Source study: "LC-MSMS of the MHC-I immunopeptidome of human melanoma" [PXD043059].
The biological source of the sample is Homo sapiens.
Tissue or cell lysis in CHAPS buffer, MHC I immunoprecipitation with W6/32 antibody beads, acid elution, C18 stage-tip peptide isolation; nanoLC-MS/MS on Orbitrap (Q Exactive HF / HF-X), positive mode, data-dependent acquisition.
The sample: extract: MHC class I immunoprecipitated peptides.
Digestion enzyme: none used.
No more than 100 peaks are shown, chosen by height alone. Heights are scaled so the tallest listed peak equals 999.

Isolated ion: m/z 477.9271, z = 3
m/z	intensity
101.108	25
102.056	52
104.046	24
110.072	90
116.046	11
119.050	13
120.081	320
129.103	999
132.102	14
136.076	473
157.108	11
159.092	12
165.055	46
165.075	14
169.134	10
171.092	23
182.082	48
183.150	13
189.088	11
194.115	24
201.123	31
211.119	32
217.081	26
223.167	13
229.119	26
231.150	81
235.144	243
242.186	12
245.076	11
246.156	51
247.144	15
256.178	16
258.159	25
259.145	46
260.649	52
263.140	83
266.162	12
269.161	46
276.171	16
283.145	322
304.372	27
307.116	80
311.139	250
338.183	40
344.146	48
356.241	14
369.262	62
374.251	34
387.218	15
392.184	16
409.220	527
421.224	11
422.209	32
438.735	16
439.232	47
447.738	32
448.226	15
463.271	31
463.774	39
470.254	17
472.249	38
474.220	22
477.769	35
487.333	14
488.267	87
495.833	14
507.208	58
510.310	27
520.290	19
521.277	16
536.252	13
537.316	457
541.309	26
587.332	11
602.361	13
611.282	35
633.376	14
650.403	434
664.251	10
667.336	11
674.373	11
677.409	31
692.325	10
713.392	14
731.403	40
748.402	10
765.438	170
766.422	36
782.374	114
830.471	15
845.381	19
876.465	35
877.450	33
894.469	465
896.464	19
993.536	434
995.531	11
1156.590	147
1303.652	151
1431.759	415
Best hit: KFYVEDLKARY
ID confidence: 99%
Modified residues: none
Calculated monoisotopic mass: 1430.7558 Da
Precursor error: +2.6 ppm
Intensity explained: 71%
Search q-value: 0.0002
Protein's organism: Homo sapiens
Order not fixed by the main ion series: none
Ion assignments: 409.220 = y3, 136.076 = Imm-Y, 894.469 = y7, 537.316 = y4, 993.536 = y8, 650.403 = y5, 1431.759 = prec, 283.145 = FY-CO internal, 120.081 = Imm-F, 311.139 = FY internal, 235.144 = YV-CO internal, 1303.652 = y10, 1156.590 = y9, 782.374 = b6, 488.267 = y8-H2O 2+, 263.140 = YV internal, 507.208 = YVED internal, 260.649 = b4-H2O 2+, 102.056 = Imm-E, 344.146 = VED internal, 182.082 = y1, 439.232 = b3, 259.145 = b2-NH3, 269.161 = y4 2+, 338.183 = y2, 472.249 = prec-NH3 3+, 876.465 = y7-H2O, 877.450 = b7-H2O, 211.119 = b3-H2O 2+, 447.738 = y7 2+, 422.209 = b3-NH3, 201.123 = VE-CO internal, 217.081 = ED-CO internal, 229.119 = VE internal, 101.108 = a1, 258.159 = b2-H2O, 520.290 = b4-H2O, 521.277 = b4-NH3, 276.171 = b2, 392.184 = YVE internal, 438.735 = y7-H2O 2+, 448.226 = b7 2+, 356.241 = KAR internal, 633.376 = y5-NH3, 242.186 = LK internal, 245.076 = ED internal, 421.224 = b3-H2O, 667.336 = b5, 748.402 = y6-NH3